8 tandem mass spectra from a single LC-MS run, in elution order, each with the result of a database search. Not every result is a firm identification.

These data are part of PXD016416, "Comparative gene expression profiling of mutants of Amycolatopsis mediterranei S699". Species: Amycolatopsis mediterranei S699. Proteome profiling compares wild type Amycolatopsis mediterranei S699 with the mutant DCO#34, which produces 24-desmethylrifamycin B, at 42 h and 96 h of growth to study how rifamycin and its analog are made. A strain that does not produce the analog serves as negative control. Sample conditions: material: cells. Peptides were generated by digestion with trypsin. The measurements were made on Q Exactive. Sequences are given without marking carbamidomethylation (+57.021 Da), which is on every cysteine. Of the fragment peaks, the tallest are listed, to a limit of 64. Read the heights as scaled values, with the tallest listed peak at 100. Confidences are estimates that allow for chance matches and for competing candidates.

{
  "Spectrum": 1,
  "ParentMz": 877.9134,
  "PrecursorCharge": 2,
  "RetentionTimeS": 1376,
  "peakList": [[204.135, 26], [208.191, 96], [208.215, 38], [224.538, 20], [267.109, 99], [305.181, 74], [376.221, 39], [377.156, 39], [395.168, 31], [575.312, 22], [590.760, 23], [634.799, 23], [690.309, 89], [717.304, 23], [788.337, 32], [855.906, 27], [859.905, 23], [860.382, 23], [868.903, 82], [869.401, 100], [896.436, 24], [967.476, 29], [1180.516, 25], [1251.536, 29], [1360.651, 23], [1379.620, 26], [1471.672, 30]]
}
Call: HEQGAGHAATGYAQATGK [0.99]
Mods: none | Error: -0.5 ppm | Matched intensity: 78%
Peak labels:
- y(2), 204.135
- y(3), 305.181
- y(4), 376.221
- y(6), 575.312
- y(9), 896.436
- y(10), 967.476
- y(15), 1360.651
- b(2), 267.109
- b(3), 395.168
- b(7), 717.304
- b(8), 788.337
- b(12), 1180.516
- b(12)²⁺, 590.760
- b(13), 1251.536
- b(14), 1379.620
- b(14)²⁺, 690.309
- y(16)-NH3, 1471.672
- b(3)-H2O, 377.156
- parent-H2O²⁺, 868.903
- parent-NH3²⁺, 869.401

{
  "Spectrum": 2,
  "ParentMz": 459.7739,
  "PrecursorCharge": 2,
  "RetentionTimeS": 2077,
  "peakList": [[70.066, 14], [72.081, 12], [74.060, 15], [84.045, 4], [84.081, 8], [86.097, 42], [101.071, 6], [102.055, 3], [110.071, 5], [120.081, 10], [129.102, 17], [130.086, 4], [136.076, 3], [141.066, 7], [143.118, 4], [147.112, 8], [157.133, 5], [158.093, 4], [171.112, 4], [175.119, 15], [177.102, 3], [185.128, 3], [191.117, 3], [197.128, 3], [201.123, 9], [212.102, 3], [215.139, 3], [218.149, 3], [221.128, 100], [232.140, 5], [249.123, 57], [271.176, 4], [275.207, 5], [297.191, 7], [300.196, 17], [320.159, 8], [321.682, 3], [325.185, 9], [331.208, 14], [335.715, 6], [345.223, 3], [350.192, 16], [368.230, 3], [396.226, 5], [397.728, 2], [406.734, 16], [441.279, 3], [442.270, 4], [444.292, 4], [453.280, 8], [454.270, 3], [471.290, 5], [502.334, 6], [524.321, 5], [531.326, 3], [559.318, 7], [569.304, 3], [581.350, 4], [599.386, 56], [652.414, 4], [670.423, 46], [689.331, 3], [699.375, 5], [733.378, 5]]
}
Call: TFAPGGLKK [0.99]
Mods: none | Error: -0.2 ppm | Matched intensity: 66%
Peak labels:
- y(1), 147.112
- y(2), 275.207
- y(5), 502.334
- y(6), 599.386
- y(6)²⁺, 300.196
- y(7), 670.423
- y(7)²⁺, 335.715
- b(2), 249.123
- b(3), 320.159
- y(1)-H2O, 129.102
- y(1)-NH3, 130.086
- a(1), 74.060
- a(2), 221.128
- int(GL-CO), 143.118
- int(GL), 171.112
- int(PGG), 212.102
- int(PGGL), 325.185
- int(PGGLK), 453.280
- imm(P), 70.066
- imm(K-NH3), 84.081
- imm(L/I), 86.097
- imm(F), 120.081

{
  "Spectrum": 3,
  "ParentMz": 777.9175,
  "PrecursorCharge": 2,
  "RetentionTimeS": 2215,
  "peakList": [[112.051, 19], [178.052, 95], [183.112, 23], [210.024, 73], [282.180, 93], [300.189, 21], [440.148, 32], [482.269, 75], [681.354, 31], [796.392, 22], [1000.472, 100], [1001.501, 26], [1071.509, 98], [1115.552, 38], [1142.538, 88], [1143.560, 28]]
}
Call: VTVIAAGFDAGAPTHK [0.90]
Mods: none | Error: +0.2 ppm | Matched intensity: 64%
Peak labels:
- y(4), 482.269
- y(7), 681.354
- y(8), 796.392
- y(10), 1000.472
- y(11), 1071.509
- y(12), 1142.538
- b(3), 300.189
- b(2)-H2O, 183.112
- b(3)-H2O, 282.180

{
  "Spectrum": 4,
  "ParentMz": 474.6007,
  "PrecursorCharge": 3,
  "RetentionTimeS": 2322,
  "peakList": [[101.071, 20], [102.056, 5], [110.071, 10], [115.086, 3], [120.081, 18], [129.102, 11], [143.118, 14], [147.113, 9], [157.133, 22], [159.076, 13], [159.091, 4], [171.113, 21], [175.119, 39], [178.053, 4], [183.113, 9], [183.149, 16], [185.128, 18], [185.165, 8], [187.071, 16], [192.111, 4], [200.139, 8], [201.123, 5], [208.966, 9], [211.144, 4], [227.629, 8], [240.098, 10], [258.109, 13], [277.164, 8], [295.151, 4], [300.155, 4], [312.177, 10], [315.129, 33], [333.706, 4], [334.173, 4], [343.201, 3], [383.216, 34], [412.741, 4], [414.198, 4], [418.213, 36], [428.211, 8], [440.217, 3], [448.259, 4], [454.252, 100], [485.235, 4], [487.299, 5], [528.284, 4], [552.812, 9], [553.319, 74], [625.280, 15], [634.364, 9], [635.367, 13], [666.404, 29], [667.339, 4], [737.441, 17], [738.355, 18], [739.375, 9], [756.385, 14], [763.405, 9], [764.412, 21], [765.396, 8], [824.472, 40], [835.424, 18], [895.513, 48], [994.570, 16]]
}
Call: IGEQVASALVAAHR [0.99]
Mods: none | Error: +1.1 ppm | Matched intensity: 70%
Peak labels:
- y(1), 175.119
- y(2), 312.177
- y(3), 383.216
- y(3)²⁺, 192.111
- y(4), 454.252
- y(4)²⁺, 227.629
- y(5), 553.319
- y(5)²⁺, 277.164
- y(6), 666.404
- y(6)²⁺, 333.706
- y(7), 737.441
- y(8), 824.472
- y(8)²⁺, 412.741
- y(9), 895.513
- y(9)²⁺, 448.259
- y(10), 994.570
- b(2), 171.113
- b(3), 300.155
- b(4), 428.211
- b(8), 756.385
- y(2)-NH3, 295.151
- y(11)-H2O²⁺, 552.812
- b(7)-H2O, 667.339
- a(2), 143.118
- int(AL-CO), 157.133
- int(AS), 159.076
- int(AL), 185.128
- int(GE), 187.071
- int(EQ-H2O), 240.098
- int(EQ), 258.109
- int(GEQ), 315.129
- int(GEQV), 414.198
- imm(Q), 101.071
- imm(E), 102.056
- imm(H), 110.071

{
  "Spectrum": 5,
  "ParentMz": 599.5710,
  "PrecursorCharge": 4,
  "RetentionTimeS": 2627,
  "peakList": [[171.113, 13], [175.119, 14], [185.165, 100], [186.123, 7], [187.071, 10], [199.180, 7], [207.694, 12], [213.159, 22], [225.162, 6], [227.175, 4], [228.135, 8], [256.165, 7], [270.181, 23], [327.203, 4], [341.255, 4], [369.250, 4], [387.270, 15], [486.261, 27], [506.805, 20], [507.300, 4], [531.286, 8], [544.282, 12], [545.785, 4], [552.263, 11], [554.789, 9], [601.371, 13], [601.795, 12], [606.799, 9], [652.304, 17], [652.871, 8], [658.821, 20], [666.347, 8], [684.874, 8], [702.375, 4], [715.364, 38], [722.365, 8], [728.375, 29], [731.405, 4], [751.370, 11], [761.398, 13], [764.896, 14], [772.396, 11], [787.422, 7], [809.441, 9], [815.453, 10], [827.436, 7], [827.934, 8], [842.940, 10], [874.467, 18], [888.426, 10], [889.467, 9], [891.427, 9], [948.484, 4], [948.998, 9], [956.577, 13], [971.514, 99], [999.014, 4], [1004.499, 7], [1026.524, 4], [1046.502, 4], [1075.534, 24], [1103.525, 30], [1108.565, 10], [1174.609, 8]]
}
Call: LVGETGGKDFVLAHPSADVDVLR [0.99]
Mods: none | Error: +0.2 ppm | Matched intensity: 51%
Peak labels:
- y(1), 175.119
- y(3), 387.270
- y(5), 601.371
- y(7), 787.422
- y(8), 874.467
- y(9), 971.514
- y(9)²⁺, 486.261
- y(10), 1108.565
- y(10)²⁺, 554.789
- y(15)²⁺, 827.436
- y(18)²⁺, 948.484
- y(19)²⁺, 999.014
- y(19)³⁺, 666.347
- y(21)³⁺, 728.375
- b(2), 213.159
- b(3), 270.181
- b(10), 1004.499
- b(15)²⁺, 761.398
- y(10)-H2O²⁺, 545.785
- a(2), 185.165
- int(GK), 186.123
- int(GE), 187.071
- y(15)²⁺+i, 827.934

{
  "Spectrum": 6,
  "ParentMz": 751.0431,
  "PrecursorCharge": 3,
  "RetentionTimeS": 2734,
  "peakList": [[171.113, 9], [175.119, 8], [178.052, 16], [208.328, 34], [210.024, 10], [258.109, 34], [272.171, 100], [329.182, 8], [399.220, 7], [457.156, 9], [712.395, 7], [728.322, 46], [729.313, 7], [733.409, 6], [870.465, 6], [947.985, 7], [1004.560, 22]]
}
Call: AADVGADLVGKVEQGIPEDDPR [0.60]
Peak labels:
- y(1), 175.119
- y(2), 272.171
- y(6), 728.322
- y(18)²⁺, 947.985
- b(3), 258.109
- int(GI), 171.113
- int(PEDD), 457.156

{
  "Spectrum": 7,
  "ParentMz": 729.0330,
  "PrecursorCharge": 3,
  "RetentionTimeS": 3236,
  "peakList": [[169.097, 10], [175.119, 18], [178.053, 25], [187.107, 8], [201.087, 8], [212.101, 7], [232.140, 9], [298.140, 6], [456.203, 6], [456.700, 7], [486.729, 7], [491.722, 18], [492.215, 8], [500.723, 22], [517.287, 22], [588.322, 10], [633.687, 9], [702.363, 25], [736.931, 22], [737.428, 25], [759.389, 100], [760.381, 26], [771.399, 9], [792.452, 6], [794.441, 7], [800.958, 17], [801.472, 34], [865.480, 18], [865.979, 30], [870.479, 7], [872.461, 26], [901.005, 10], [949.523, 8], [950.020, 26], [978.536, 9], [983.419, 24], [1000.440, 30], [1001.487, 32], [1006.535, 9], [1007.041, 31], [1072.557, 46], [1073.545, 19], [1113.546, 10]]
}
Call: QASDHLYNAIAELGNAWVGR [0.90]
Mods: none | Error: +2.7 ppm | Matched intensity: 48%
Peak labels:
- y(1), 175.119
- y(2), 232.140
- y(4), 517.287
- y(5), 588.322
- y(6), 702.363
- y(7), 759.389
- y(8), 872.461
- y(10), 1072.557
- b(9), 1000.440
- b(9)²⁺, 500.723
- b(10), 1113.546
- b(8)-H2O²⁺, 456.203
- b(8)-NH3²⁺, 456.700
- b(9)-NH3, 983.419
- b(9)-H2O²⁺, 491.722
- b(9)-NH3²⁺, 492.215
- int(AE), 201.087

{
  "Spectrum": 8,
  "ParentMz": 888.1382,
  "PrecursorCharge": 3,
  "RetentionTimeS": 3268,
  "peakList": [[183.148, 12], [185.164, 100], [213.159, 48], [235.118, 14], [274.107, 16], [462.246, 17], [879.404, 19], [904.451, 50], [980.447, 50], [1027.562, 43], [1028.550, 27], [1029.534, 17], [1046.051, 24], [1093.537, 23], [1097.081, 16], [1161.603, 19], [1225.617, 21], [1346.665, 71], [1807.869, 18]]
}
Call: VLEETGLLPHLNPGVLTWQDFQR [0.90]
Mods: none | Error: +0.5 ppm | Matched intensity: 69%
Peak labels:
- y(6), 879.404
- y(7), 980.447
- y(8), 1093.537
- y(11), 1346.665
- y(15)²⁺, 904.451
- y(18)²⁺, 1046.051
- y(21)²⁺, 1225.617
- b(2), 213.159
- a(2), 185.164
- int(PH), 235.118